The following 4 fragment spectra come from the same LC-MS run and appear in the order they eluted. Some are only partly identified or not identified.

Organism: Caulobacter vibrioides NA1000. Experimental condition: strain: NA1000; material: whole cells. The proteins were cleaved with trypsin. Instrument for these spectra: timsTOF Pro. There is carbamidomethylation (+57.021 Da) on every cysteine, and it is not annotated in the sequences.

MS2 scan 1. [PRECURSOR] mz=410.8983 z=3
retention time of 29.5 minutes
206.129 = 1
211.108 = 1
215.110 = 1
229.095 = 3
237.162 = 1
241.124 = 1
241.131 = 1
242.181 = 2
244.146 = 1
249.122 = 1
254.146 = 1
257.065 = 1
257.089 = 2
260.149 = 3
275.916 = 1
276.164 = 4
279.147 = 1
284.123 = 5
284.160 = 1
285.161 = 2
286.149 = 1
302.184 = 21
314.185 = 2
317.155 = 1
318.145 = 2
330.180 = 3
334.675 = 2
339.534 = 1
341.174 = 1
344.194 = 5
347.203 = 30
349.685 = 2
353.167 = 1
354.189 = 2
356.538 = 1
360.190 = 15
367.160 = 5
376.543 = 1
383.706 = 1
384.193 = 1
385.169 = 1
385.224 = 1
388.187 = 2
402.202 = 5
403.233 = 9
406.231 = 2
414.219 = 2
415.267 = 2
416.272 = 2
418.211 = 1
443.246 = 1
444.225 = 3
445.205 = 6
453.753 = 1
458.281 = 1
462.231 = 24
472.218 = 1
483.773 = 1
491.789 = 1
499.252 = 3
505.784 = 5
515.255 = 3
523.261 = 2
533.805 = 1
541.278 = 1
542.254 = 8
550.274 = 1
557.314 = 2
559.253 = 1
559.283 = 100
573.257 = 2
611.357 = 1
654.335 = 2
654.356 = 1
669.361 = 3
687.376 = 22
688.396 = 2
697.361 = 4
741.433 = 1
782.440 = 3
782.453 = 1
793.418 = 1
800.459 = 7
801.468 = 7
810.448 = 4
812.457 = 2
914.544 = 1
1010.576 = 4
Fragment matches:
249.122,b2
276.164,y2
284.123,PDA internal
318.145,b3
330.180,y3-NH3
344.194,y6 2+
347.203,y3
385.169,PDAT internal
444.225,y4-H2O
445.205,y4-NH3
462.231,y4
491.789,y9 2+
541.278,y5-H2O
542.254,y5-NH3
559.283,y5
669.361,y6-H2O
687.376,y6
782.453,y7-H2O
800.459,y7
Best candidate: TFS(-h2o)IIKPDATR
Conf.: 85%
Alternatives: none found
Modifications: dehydration on S3
Mass error: -3.0 ppm
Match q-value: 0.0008
Protein's organism: Caulobacter vibrioides

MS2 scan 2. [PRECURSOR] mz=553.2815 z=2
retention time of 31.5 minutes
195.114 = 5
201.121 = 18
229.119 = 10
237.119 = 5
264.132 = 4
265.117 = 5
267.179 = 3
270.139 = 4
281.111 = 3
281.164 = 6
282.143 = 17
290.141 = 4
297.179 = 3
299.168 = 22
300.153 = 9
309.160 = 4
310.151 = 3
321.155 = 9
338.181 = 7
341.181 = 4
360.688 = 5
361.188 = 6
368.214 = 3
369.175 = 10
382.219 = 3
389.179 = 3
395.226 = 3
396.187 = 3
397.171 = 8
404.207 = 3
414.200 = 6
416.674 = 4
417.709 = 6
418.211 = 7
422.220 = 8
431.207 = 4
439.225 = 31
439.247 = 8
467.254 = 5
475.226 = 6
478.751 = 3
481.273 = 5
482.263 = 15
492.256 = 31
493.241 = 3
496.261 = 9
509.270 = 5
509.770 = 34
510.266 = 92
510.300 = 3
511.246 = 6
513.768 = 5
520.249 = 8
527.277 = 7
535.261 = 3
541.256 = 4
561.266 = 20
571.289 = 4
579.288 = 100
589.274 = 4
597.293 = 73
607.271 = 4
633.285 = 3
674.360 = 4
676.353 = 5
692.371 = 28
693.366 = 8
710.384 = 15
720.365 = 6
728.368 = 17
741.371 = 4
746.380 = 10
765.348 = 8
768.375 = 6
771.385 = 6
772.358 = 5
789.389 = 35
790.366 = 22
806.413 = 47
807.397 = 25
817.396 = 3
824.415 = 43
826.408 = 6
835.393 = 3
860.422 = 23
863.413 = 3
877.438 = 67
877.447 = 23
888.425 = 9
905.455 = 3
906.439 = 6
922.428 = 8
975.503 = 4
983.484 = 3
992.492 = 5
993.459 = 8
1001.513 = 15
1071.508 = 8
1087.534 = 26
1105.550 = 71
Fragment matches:
201.121,a2
229.119,b2
265.117,TY internal
282.143,b3-H2O
299.168,LAN internal
300.153,b3
321.155,y2-NH3
338.181,y2
396.187,b4-H2O
397.171,b4-NH3
414.200,b4
439.225,y3
492.256,y4-H2O
493.241,y4-NH3
509.270,b5-H2O
510.266,y4
527.277,b5
579.288,y5
674.360,y6-H2O
692.371,y6
768.375,b8
789.389,y7-NH3
806.413,y7
860.422,y8-NH3
877.447,y8
Best candidate: DLANLS(-h2o)ATYR
Conf.: 85%
Alternatives: none found
Modifications: dehydration on S6
Mass error: -7.2 ppm
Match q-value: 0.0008
Protein's organism: Caulobacter vibrioides

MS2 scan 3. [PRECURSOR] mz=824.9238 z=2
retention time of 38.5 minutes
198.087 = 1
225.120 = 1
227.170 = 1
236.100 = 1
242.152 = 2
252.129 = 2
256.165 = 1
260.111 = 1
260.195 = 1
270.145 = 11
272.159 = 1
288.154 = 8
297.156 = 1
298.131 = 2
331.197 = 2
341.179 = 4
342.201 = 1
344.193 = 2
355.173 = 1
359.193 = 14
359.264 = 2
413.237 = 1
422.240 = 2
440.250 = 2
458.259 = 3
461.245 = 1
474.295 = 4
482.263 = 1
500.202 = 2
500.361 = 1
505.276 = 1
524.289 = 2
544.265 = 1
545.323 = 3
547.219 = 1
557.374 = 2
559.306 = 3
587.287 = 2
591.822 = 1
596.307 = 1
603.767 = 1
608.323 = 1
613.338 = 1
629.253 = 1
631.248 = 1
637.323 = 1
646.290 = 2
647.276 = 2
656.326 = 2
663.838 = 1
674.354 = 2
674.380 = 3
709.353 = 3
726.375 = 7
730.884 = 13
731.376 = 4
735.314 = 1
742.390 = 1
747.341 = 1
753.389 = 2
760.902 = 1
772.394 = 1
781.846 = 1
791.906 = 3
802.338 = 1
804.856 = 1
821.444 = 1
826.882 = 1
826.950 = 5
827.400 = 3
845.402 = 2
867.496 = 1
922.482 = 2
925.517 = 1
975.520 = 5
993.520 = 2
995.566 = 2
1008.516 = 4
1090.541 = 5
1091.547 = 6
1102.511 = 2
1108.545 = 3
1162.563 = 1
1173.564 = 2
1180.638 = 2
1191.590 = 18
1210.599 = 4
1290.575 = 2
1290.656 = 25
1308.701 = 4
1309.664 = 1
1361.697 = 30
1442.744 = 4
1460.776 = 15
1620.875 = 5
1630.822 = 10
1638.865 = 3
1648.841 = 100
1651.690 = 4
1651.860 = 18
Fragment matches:
260.195,y2
270.145,b3-H2O
272.159,TVA internal
288.154,b3
331.197,a4
341.179,b4-H2O
359.193,b4
359.264,y3
440.250,b5-H2O
458.259,b5
474.295,y4
545.323,y5
559.306,b6
587.287,y11-H2O 2+
596.307,y11 2+
637.323,y12-NH3 2+
656.326,b7
674.380,y6
709.353,b8-H2O
730.884,y14 2+
772.394,y15-H2O 2+
821.444,y7
922.482,y8
975.520,y9-H2O
993.520,y9
1090.541,y10
1091.547,y10 isotope
1173.564,y11-H2O
1191.590,y11
1290.575,b13
1290.656,y12
1361.697,y13
1442.744,y14-H2O
1460.776,y14
1648.841,precursor
Best candidate: STVAVTD(-h2o)ATFEADVLK
Conf.: 70%
Alternatives: STVAVT(-h2o)DATFEADVLK (15%)
Positional isomers that this scan does not fully resolve.
Protein's organism: Caulobacter vibrioides

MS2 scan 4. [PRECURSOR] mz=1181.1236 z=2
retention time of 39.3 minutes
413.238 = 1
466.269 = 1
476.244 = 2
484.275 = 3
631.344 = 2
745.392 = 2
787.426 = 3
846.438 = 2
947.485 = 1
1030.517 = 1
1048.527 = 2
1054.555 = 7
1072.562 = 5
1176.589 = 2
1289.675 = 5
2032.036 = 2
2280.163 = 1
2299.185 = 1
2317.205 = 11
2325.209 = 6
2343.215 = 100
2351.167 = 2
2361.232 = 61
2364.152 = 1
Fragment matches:
413.238,b4
466.269,b5-H2O
476.244,y4
484.275,b5
631.344,b6
745.392,b7
787.426,y7
846.438,b8
947.485,b9
1030.517,b10-H2O
1048.527,b10
1054.555,y10-H2O
1072.562,y10
1176.589,b12
1289.675,b13
2032.036,y20-H2O
2361.232,precursor
Best candidate: TPITAFNTTTGAITT(-h2o)TPTISDVR
Conf.: 30%
Alternatives: TPITAFNTTTGAIT(-h2o)TTPTISDVR (30%); TPITAFNTTTGAITTT(-h2o)PTISDVR (30%)
Positional isomers that this scan does not fully resolve.
Protein's organism: Caulobacter vibrioides